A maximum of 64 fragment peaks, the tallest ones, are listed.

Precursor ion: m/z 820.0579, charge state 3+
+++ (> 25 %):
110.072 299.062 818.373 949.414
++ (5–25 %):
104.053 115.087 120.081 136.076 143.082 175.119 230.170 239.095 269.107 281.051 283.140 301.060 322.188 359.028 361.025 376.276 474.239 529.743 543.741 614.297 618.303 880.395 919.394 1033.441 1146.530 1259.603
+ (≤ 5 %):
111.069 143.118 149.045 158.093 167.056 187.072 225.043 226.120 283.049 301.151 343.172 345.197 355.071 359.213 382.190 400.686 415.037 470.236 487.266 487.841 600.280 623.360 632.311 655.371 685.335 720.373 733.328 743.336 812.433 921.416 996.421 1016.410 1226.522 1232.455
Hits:
* (tmt)-EDGTADMHIIINGEDMGPSAR | 99%
Mods: a TMT 6/10/11-plex tag on the N-terminus | Formula: C98[13C]4H165N28[15N]O37S2 | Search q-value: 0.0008 | Protein match: Neuralized-like protein 2 (Neurl2, Q9D0S4) | Precursor neutral mass: 2457.152 Da | Order not shown by the fragments: G3-T4, A5-D6, G13-E14, G17-A20
Identified fragments: 110.07 = Imm-H, 818.37 = b6, 949.41 = b7, 543.74 = b8++, 618.30 = y6, 230.17 = tag ion, 175.12 = y1, 474.24 = b2, 269.11 = MH internal, 1033.44 = y10, 1146.53 = y11, 614.30 = b4-H2O, 1259.60 = y12, 104.05 = Imm-M, 919.39 = y9, 600.28 = b9++, 158.09 = y1-NH3, 632.31 = b4, 487.27 = y5, 685.34 = b5-H2O, 359.21 = b1, 187.07 = AD internal, 382.19 = MHI internal, 921.42 = a7, 1016.41 = y10-NH3, 733.33 = y7, 470.24 = y5-NH3

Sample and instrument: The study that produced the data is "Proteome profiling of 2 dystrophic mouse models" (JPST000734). The specimen is from Mus musculus. Muscle cryosections lysed in SDS, filter-aided digestion with trypsin, TMT10plex labelling, IPG-IEF pH 3.7-4.9 peptide fractionation; nanoLC C18 with DMSO/formic acid gradient, Q Exactive data-dependent top-5 HCD. The sample: strain: C57BL/6 background; material: tibialis anterior muscle; health: mixed: healthy and Duchenne muscular dystrophy models; multiplexed genotypes: wild type, mdx, mdx52 (3 mice each); fraction: IEF fraction 13. Protein digestion was performed with trypsin. MS instrument: Q Exactive | fragmentation: HCD.